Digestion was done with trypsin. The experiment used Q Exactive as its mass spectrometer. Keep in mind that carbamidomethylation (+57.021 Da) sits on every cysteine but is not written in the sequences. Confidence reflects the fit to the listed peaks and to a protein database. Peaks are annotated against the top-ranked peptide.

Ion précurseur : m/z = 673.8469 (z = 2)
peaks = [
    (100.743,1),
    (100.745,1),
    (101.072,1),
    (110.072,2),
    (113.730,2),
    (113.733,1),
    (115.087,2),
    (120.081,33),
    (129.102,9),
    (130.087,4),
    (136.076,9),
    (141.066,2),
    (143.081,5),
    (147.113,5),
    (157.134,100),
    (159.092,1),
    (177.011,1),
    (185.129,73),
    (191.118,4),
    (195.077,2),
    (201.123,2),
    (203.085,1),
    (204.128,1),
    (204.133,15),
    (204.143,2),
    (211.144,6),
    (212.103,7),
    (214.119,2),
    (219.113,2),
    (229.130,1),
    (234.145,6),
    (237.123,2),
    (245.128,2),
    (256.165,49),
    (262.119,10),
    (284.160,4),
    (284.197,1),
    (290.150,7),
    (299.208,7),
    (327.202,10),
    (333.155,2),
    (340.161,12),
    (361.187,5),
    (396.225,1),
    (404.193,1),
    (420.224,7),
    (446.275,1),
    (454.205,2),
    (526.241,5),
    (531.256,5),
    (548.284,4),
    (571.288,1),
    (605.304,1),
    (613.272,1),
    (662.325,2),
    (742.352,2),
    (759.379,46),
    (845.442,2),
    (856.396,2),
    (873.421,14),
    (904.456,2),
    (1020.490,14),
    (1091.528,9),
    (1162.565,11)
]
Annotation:
  147.113 y1
  234.145 y2
  420.224 y3
  548.284 y4
  662.325 y5
  759.379 y6
  873.421 y7
  1020.490 y8
  1091.528 y9
  1162.565 y10
  185.129 b2
  256.165 b3
  327.202 b4
  129.102 y1-H2O
  130.087 y1-NH3
  531.256 y4-NH3
  742.352 y6-NH3
  856.396 y7-NH3
  571.288 b6-NH3
  157.134 a2
  299.208 a4
  115.087 internal AA-CO
  143.081 internal AA
  191.118 internal AF-CO
  212.103 internal NP
  219.113 internal AF
  262.119 internal FN
  290.150 internal AAF
  333.155 internal AFN
  340.161 internal PNQ
  404.193 internal AAFN
  454.205 internal NPNQ
  526.241 internal PNQW
  613.272 internal PNQWS
  101.072 Imm-Q
  120.081 Imm-F
  159.092 Imm-W
Top candidate: AIAAFNPNQWSK, 99%
Formula: C62H91N17O17
Mass error: +1.0 ppm
Backbone bonds with an ion: 10 of 11
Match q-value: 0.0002
Observed mass: 1345.679 Da